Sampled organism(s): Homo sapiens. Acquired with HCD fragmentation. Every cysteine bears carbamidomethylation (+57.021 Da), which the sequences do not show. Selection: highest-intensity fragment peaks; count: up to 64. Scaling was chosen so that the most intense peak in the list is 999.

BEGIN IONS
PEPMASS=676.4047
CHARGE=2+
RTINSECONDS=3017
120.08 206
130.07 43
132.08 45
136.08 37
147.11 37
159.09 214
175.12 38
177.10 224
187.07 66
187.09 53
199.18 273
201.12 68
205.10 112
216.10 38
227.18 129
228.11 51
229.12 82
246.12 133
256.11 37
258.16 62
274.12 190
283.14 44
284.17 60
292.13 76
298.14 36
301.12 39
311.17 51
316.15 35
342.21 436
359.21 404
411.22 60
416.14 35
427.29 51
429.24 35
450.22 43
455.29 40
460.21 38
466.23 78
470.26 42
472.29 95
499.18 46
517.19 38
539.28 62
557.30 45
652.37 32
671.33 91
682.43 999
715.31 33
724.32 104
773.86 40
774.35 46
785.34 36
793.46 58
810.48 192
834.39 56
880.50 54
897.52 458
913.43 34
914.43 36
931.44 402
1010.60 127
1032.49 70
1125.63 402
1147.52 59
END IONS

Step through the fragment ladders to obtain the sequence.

The neutral mass calculated from the precursor m/z 676.4047 and charge 2+ is 1350.795 Da.

The y ions, taken from the C-terminus, build up from water plus a proton (19.018):
y1 175.12: +156.10 = R
y3 359.21: +184.09 = a gap that may be P + S (this step gives no order)
y4 472.29: +113.08 = L/I
y6 682.43: +210.14 = a gap that may be L/I + P (this step gives no order)
y7 810.48: +128.05 = Q
y8 897.52: +87.04 = S
y9 1010.60: +113.08 = L/I
y10 1125.63: +115.03 = D
From the last y ion to the whole peptide (MH+): 226.17 = a mass that would fit L/I + L/I

b series, N-terminal residue first, counted from a proton (1.007):
b2 227.18: +226.17 = a mass that would fit L/I + L/I
b3 342.21: +115.03 = D
b4 455.29: +113.08 = L/I

Sequence with mass gaps: (226.17 Da)DLSQ(210.14 Da)L(184.09 Da)R. Leu and Ile weigh the same, so both are written L.

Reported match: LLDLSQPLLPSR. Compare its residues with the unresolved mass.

The gap of 226.17 is LL, calculated 226.168.
The gap of 210.14 is PL, calculated 210.137.
The gap of 184.09 is PS, calculated 184.085.
The peptide's calculated mass is 1350.787 Da.

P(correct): 99%
Annotated peaks:
- y1+, 175.12
- y3+, 359.21
- y4+, 472.29
- y6+, 682.43
- y7+, 810.48
- y8+, 897.52
- y9+, 1010.60
- y10+, 1125.63
- b2+, 227.18
- b3+, 342.21
- b4+, 455.29
- y7-NH3+, 793.46
- b6-H2O+, 652.37
- a2+, 199.18
- a4+, 427.29
- LS internal, 201.12
- SQ internal, 216.10
- LD internal, 229.12
- DLS-H2O internal, 298.14
- DLS internal, 316.15
- LDLS internal, 429.24
Likely interfering peptide: GFSWVGGGEDTPYSNWHK/3 at m/z 675.31, with y1+ 147.11, b2+ 205.10, y2+ 284.17, b3+ 292.13, y3+ 470.26, y5+ 671.33, y6+ 834.39, y7+ 931.44, y9+ 1147.52